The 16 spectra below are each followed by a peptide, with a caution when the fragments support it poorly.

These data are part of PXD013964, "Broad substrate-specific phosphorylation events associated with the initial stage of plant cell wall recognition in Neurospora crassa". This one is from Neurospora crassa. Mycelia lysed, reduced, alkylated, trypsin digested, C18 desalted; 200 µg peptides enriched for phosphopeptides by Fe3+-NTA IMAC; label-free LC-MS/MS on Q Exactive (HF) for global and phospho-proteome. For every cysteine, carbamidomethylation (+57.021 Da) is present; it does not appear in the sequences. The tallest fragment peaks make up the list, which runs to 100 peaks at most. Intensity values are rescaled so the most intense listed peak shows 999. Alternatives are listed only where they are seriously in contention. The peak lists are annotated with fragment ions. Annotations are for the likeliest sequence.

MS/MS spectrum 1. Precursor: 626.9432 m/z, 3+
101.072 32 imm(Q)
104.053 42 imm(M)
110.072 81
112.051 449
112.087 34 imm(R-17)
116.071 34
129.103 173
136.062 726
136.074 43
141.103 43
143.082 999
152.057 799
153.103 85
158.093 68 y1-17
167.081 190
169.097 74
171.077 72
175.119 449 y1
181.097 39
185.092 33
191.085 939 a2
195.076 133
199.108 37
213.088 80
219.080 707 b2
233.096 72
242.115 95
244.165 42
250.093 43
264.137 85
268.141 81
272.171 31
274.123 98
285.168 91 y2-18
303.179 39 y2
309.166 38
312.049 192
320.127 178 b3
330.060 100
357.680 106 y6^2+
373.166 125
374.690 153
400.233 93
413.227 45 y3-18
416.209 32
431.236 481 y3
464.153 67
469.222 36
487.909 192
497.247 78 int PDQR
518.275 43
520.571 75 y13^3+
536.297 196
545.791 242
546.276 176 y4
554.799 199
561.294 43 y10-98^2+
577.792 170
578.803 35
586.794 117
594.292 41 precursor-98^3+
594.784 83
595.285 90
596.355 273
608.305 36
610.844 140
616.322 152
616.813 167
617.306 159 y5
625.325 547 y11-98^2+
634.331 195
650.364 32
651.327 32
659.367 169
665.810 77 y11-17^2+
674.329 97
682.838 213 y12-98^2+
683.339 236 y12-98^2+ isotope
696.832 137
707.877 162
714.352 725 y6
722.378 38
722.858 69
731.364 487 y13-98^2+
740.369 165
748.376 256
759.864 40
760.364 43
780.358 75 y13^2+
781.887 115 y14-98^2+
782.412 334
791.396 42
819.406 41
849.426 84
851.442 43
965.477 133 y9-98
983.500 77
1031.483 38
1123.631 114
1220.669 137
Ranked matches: {"SMTPDQRPAT[+79.9663]PADQQR": 0.99}
Bonds covered: 8 of 15

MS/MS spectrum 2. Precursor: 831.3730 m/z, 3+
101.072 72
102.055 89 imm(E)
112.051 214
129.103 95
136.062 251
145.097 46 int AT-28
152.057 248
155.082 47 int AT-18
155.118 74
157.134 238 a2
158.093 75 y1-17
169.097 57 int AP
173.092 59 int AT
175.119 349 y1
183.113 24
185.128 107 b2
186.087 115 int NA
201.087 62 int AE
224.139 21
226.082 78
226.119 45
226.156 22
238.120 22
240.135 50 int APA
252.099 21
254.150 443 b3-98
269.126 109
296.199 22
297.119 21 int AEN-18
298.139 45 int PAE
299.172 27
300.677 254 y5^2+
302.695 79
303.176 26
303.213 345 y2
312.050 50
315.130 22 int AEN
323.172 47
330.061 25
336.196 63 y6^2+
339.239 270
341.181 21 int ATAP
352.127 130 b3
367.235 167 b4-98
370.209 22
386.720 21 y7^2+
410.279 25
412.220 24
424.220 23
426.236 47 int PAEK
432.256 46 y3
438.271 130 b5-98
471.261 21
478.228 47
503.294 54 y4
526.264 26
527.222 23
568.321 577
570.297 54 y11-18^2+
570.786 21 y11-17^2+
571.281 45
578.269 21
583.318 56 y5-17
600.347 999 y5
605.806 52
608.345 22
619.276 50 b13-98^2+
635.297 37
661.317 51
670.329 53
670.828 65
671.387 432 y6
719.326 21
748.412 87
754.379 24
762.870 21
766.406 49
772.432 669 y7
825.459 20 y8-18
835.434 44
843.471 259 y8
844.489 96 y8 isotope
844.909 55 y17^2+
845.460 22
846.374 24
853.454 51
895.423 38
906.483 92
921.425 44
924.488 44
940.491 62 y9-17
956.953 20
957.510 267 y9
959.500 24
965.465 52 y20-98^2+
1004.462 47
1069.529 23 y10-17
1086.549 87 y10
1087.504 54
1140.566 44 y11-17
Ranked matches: {"ALS[+79.9663]LAS[+79.9663]TKGGSSDAENATAPAEKR": 0.65, "ALS[+79.9663]LAST[+79.9663]KGGSSDAENATAPAEKR": 0.25, "ALS[+79.9663]LASTKGGSS[+79.9663]DAENATAPAEKR": 0.05}

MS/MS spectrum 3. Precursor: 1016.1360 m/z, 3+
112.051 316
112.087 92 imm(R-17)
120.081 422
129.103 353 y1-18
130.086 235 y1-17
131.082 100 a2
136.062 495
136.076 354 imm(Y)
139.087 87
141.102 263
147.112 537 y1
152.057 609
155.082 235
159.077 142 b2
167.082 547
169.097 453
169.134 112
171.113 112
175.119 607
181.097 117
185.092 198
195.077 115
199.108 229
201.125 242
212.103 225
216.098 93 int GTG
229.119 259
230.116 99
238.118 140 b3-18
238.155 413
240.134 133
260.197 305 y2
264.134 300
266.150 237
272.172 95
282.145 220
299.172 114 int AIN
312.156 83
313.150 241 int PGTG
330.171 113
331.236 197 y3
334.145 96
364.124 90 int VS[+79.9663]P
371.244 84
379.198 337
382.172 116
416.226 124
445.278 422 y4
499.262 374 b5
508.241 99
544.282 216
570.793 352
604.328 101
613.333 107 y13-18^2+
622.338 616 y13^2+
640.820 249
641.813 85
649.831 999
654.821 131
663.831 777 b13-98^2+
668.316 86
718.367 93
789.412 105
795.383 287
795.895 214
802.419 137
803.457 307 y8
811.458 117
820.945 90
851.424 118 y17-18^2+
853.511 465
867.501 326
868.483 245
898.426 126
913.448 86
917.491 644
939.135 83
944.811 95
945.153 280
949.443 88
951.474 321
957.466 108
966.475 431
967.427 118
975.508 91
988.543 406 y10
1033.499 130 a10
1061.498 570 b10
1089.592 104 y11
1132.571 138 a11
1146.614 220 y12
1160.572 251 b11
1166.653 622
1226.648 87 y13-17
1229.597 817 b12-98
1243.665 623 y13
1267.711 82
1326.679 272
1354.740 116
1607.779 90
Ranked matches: {"ASPSRPNSTYVS[+79.9663]PPTT[+79.9663]PGTGQSSAINALK": 0.70, "ASPSRPNSTYVS[+79.9663]PPT[+79.9663]TPGTGQSSAINALK": 0.25}

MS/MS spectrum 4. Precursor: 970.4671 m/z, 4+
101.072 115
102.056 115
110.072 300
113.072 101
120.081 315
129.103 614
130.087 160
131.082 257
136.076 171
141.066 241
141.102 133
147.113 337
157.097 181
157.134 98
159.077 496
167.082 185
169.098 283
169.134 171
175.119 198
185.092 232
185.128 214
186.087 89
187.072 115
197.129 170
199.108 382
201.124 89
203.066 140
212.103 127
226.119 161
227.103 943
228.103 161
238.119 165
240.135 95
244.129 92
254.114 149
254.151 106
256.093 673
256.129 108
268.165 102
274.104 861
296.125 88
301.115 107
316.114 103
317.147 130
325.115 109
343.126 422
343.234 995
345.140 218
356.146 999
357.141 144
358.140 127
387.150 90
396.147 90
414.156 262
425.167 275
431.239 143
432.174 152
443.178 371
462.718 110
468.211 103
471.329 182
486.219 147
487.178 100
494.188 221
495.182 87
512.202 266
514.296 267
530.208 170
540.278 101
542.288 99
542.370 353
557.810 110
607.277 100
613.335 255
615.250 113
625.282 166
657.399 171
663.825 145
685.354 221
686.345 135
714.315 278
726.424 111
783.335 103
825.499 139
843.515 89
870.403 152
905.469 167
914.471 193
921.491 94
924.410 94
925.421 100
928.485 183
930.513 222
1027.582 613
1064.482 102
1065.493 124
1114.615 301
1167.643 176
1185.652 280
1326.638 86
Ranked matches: not identified

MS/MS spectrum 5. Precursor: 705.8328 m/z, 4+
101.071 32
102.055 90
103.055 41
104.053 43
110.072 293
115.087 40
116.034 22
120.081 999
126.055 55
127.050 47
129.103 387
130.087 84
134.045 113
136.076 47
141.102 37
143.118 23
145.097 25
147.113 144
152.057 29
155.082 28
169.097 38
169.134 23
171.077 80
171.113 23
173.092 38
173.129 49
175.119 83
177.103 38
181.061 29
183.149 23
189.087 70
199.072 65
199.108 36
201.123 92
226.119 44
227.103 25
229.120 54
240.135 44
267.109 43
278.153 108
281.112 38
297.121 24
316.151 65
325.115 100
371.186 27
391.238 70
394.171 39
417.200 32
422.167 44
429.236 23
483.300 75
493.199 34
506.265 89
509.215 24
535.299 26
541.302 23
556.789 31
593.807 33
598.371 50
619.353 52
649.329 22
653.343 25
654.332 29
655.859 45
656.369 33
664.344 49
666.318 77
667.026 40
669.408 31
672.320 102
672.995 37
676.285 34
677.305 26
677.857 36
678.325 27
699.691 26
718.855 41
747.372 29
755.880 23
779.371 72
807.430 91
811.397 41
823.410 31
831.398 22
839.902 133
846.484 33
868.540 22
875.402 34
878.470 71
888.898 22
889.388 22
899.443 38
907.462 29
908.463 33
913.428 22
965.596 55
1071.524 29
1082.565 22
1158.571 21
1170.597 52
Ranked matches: unidentified

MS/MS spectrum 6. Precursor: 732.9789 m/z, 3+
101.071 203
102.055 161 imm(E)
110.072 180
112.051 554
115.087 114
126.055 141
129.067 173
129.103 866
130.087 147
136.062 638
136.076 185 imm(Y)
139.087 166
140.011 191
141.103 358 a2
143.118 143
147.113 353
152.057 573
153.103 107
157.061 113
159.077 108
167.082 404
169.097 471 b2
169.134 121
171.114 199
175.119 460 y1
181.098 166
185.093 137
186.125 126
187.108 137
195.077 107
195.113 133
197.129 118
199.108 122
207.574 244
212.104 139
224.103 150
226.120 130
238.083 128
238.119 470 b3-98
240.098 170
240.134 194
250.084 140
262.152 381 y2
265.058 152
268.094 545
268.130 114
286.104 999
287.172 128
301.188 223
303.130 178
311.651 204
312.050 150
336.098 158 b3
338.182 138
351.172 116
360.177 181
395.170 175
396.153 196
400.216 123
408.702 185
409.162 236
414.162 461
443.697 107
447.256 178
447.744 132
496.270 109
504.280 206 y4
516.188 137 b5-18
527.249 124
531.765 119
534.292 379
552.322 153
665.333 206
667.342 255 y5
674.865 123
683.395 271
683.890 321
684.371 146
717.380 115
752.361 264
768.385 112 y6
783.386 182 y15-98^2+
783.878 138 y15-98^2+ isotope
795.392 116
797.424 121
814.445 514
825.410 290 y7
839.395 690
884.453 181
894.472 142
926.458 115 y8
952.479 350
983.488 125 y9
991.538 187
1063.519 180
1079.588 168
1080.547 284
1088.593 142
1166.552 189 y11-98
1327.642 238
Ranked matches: {"APS[+79.9663]PTPSSKS[+79.9663]NGTGTYLESR": 0.55, "APS[+79.9663]PTPSS[+79.9663]KSNGTGTYLESR": 0.15, "APS[+79.9663]PTPS[+79.9663]SKSNGTGTYLESR": 0.10, "APS[+79.9663]PT[+79.9663]PSSKSNGTGTYLESR": 0.10}

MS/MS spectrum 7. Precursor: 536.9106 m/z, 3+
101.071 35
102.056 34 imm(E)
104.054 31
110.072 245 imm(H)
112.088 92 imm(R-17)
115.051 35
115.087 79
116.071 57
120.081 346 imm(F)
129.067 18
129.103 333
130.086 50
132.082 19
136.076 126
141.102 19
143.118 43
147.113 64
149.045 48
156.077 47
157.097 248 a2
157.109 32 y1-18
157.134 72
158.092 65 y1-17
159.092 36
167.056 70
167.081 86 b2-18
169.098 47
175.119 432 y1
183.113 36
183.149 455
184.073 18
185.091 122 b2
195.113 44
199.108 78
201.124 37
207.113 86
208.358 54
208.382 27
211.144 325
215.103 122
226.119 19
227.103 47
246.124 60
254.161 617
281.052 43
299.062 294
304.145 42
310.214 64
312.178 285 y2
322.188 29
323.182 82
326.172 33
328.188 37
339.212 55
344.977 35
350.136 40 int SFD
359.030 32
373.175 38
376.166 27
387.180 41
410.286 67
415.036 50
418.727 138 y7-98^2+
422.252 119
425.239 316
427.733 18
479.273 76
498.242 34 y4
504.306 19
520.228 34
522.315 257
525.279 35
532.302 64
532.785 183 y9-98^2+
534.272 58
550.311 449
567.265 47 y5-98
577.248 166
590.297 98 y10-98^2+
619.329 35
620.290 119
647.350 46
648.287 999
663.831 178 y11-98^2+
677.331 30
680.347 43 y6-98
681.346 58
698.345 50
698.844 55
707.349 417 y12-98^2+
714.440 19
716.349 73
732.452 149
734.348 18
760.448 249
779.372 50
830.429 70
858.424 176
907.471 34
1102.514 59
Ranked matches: {"PSFDLDRLS[+79.9663]GEHR": 0.99}
Bonds covered: 4 of 12

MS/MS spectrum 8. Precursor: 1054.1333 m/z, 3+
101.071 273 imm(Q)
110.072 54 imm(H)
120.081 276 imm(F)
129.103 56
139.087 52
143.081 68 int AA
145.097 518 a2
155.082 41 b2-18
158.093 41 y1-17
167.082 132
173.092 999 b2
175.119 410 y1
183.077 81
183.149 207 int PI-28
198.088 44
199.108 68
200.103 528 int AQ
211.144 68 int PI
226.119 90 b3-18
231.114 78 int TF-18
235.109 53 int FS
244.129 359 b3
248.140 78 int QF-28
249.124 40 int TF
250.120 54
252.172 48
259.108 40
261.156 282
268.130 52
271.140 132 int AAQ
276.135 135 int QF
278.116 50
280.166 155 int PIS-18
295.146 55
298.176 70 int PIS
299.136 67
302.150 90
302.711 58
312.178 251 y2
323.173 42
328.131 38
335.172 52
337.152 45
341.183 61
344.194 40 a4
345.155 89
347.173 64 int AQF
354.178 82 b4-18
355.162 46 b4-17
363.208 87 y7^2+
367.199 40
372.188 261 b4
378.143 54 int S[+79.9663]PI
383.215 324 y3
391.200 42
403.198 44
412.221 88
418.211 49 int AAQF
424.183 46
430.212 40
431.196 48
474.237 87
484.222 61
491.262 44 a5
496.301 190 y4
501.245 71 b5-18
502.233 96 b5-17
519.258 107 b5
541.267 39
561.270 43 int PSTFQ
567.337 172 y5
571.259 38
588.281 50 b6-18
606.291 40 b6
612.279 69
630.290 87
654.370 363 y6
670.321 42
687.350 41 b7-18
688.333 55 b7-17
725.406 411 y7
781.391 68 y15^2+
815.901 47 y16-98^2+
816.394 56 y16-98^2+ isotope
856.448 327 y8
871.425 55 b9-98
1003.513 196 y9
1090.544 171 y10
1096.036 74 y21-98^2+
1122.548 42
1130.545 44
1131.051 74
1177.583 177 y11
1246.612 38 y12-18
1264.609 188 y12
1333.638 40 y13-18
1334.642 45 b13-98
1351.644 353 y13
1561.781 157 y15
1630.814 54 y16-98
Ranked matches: {"TAAQFSVS[+79.9663]PSTFQS[+79.9663]PISSSSFMASALAHR": 0.90, "TAAQFSVSPS[+79.9663]TFQS[+79.9663]PISSSSFMASALAHR": 0.05}
Bonds covered: 19 of 28

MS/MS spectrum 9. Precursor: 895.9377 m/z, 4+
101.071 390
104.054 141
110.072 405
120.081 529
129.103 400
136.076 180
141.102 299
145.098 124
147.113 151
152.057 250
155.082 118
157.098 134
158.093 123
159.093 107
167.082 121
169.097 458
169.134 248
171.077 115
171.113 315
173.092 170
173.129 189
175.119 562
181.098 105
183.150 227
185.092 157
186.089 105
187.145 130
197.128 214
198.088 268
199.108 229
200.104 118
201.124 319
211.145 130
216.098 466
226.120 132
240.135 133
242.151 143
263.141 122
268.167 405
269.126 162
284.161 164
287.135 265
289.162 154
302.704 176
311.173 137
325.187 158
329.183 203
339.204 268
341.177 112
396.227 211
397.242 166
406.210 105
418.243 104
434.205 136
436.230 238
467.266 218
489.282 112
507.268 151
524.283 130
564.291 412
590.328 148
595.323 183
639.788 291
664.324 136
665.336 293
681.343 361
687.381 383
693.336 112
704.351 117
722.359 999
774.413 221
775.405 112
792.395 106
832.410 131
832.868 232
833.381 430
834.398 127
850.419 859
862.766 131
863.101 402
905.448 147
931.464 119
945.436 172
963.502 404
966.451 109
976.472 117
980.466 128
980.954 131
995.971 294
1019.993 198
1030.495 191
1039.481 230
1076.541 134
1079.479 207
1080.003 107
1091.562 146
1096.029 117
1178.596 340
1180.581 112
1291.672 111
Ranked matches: unknown

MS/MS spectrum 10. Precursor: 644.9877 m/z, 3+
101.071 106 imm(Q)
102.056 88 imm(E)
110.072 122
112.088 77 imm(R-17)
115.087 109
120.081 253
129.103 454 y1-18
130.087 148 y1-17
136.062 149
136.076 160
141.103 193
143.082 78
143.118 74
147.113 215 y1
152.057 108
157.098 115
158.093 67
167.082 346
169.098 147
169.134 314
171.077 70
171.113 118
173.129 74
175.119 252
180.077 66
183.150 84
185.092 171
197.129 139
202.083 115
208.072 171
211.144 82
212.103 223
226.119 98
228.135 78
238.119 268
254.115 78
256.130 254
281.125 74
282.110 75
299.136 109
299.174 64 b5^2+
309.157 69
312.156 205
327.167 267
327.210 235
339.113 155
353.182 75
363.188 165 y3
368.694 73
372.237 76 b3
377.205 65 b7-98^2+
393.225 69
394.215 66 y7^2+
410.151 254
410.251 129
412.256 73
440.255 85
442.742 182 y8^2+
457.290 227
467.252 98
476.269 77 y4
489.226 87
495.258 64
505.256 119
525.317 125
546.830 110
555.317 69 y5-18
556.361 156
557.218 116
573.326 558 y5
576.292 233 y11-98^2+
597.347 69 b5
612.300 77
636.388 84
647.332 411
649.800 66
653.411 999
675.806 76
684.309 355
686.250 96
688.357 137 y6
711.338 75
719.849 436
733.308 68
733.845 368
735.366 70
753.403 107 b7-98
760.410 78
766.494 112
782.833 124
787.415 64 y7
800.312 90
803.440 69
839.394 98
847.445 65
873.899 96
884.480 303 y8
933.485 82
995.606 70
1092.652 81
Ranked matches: {"KSRPQSS[+79.9663]PTPVDPLSEK": 0.75, "KSRPQS[+79.9663]SPTPVDPLSEK": 0.20, "KSRPQSSPT[+79.9663]PVDPLSEK": 0.05}

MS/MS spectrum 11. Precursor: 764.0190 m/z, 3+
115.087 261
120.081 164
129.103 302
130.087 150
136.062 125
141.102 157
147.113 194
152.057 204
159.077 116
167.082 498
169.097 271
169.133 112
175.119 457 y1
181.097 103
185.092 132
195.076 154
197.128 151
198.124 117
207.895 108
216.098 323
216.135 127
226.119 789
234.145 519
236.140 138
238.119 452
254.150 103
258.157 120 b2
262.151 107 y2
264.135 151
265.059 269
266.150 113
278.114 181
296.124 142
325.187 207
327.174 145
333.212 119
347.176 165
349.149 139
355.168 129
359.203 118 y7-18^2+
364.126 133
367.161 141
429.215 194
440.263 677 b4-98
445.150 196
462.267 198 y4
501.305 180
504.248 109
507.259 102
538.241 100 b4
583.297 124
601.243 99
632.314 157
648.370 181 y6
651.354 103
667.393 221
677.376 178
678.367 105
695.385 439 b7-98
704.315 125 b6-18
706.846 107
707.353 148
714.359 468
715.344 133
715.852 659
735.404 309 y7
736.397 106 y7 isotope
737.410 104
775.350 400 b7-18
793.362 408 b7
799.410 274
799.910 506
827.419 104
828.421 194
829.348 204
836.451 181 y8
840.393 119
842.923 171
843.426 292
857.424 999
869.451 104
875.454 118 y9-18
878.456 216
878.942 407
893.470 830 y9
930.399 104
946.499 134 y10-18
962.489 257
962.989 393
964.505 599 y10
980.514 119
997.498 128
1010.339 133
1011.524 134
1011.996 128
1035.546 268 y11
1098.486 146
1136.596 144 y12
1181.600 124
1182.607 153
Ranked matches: {"RTS[+79.9663]LPSAPS[+79.9663]PTAAGTSSVSLSR": 0.85, "RT[+79.9663]SLPSAPS[+79.9663]PTAAGTSSVSLSR": 0.10}
Bonds covered: 13 of 21

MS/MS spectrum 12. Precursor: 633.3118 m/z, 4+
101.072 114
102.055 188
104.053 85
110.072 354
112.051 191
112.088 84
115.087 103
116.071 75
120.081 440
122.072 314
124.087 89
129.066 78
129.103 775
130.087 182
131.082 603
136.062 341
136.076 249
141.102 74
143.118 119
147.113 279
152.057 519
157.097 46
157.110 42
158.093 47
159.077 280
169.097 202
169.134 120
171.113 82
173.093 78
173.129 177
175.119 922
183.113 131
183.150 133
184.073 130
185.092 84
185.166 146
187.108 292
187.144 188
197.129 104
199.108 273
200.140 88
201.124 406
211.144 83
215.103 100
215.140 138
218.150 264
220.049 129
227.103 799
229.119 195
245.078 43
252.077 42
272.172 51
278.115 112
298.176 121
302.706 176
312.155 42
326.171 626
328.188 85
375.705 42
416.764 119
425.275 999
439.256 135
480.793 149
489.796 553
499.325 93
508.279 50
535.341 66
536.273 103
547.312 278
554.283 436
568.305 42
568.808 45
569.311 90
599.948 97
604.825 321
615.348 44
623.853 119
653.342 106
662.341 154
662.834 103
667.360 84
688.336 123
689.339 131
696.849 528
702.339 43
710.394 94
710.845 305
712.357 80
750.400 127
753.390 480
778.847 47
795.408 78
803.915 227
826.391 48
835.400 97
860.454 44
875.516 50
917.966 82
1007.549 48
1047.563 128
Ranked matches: unassigned

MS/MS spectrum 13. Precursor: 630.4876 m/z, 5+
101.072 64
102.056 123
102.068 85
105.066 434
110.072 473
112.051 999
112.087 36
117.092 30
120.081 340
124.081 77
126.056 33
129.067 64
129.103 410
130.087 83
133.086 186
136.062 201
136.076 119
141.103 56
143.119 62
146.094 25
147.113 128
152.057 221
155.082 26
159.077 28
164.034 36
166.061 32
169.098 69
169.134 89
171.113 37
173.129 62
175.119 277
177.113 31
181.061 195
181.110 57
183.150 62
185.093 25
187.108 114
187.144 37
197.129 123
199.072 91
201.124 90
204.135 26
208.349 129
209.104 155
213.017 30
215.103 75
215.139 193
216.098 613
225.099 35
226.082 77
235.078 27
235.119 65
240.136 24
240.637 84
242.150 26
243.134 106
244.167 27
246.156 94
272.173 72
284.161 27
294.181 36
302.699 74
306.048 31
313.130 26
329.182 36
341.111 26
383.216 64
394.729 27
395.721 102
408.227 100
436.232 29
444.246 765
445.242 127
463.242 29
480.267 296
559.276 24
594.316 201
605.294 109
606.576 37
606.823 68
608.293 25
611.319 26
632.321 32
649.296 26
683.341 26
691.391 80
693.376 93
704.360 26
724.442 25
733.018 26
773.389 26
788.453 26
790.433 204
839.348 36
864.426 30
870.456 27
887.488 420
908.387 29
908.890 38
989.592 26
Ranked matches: no peptide assigned

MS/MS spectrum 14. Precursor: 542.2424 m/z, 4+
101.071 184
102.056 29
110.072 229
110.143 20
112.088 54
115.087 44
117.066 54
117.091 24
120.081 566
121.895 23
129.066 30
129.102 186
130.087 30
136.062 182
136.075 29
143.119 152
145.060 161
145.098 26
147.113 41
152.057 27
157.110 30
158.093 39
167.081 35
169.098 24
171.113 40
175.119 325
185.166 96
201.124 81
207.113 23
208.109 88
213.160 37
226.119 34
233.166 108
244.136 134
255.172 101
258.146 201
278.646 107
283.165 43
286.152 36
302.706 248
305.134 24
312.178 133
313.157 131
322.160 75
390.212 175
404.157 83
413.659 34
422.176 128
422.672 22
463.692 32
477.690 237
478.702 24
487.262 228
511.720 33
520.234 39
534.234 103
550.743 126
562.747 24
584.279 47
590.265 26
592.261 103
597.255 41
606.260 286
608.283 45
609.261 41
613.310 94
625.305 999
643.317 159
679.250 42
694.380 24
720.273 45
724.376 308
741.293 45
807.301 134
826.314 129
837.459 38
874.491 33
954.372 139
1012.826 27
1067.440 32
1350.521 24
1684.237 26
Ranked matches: unassigned

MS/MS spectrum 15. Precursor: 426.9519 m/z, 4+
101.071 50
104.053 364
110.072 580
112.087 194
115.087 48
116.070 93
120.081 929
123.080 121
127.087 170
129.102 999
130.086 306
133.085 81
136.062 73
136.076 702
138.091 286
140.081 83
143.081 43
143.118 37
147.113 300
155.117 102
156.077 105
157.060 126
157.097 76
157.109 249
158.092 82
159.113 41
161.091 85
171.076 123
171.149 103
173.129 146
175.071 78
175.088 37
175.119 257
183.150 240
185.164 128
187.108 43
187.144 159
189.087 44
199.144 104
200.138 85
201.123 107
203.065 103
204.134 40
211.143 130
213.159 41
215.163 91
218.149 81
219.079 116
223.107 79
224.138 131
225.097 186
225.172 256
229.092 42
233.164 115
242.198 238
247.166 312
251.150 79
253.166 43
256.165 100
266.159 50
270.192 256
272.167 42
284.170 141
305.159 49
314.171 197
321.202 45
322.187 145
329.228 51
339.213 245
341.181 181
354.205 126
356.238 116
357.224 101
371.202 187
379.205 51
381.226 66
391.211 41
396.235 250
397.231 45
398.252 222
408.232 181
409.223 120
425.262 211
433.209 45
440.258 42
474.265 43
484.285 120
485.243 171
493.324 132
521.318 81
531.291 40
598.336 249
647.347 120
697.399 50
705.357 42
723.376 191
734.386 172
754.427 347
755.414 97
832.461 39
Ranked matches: unknown

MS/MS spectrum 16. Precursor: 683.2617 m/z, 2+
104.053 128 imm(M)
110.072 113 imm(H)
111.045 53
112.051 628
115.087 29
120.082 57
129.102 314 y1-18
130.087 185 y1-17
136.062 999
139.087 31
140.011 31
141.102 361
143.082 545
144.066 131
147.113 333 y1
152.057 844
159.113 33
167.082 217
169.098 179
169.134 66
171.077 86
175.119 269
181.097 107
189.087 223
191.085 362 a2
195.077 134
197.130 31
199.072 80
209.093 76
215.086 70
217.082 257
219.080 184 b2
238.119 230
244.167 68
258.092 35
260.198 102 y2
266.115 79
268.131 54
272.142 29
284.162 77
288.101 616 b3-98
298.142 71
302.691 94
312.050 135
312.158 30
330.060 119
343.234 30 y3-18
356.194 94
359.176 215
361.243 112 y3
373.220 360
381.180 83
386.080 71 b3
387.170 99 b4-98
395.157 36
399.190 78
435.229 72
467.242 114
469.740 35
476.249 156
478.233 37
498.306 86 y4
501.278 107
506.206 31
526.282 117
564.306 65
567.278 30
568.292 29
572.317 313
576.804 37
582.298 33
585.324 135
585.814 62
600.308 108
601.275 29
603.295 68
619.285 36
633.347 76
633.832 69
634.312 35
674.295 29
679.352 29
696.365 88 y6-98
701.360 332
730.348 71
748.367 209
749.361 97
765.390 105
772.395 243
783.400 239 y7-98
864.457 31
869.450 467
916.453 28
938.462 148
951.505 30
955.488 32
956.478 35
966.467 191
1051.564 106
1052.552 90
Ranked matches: {"SMS[+79.9663]VSS[+79.9663]EHTIK": 0.70, "SMS[+79.9663]VS[+79.9663]SEHTIK": 0.25}